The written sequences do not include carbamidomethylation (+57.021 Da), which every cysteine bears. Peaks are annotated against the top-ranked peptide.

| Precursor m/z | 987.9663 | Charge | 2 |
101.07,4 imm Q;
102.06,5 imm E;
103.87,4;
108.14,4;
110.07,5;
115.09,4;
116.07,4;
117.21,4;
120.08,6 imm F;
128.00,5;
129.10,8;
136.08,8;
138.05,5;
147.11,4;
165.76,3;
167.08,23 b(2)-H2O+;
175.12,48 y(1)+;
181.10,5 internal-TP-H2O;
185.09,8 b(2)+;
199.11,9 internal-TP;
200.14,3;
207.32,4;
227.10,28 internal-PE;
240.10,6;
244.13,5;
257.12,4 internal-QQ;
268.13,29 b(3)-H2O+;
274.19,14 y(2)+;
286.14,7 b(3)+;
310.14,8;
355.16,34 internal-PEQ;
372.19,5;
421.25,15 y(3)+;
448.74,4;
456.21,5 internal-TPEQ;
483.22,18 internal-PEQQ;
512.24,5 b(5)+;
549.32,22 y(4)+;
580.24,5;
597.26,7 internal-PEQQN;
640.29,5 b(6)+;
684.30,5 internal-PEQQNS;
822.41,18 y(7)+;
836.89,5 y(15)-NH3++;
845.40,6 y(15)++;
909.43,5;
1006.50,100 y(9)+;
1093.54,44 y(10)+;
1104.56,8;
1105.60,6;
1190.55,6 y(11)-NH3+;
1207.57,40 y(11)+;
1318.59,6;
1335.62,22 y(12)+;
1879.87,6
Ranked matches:
1. PSTPEQQNSPSGSEQFVR - 99%
Modified residues: none
Error: +5.1 ppm
Explained intensity: 81%
Bond coverage: 12 of 17
Species: Homo sapiens
Observed mass: 1973.918 Da
Order taken from the database: P1-S2, P4-E5, P10-S11, G12-E14

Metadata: In terms of species, the sample is from Homo sapiens. The sample: strain: primary human umbilical vein endothelial cells (HUVEC); material: cells; extract: nuclear protein fraction; treatment: untreated control; method: Q Exactive, data-dependent label-free. Precursor fragmentation: HCD.